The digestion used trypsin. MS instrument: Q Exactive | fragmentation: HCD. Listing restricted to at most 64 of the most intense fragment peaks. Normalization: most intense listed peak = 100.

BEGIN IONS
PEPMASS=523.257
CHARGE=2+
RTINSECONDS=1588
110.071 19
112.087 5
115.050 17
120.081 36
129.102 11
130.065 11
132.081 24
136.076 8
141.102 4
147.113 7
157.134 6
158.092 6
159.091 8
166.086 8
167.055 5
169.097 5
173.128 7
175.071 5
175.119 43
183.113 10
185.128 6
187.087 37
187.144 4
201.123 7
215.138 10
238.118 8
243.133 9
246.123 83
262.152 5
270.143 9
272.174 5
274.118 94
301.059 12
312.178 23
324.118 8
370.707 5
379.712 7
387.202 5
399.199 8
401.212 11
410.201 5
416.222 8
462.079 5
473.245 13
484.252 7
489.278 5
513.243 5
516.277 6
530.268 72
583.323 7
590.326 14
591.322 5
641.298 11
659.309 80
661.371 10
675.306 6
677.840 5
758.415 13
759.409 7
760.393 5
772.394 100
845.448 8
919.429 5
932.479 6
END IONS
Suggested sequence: SWLEGGPGSR - 0.99
Molecular formula: C45H68N14O15
Theoretical neutral mass: 1044.4989 Da
Matched intensity: 58%
Bonds covered: 7 of 9
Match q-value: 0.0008
What each peak is: 112.087: Imm-R-NH3 | 115.050: int. GG | 158.092: y1-NH3 | 159.091: Imm-W | 175.119: y1 | 215.138: int. LE-CO | 243.133: int. LE | 246.123: a2 | 262.152: y2 | 274.118: b2 | 387.202: b3 | 399.199: y4-NH3 | 416.222: y4 | 473.245: y5 | 513.243: y6-NH3 | 530.268: y6 | 641.298: y7-H2O | 659.309: y7 | 772.394: y8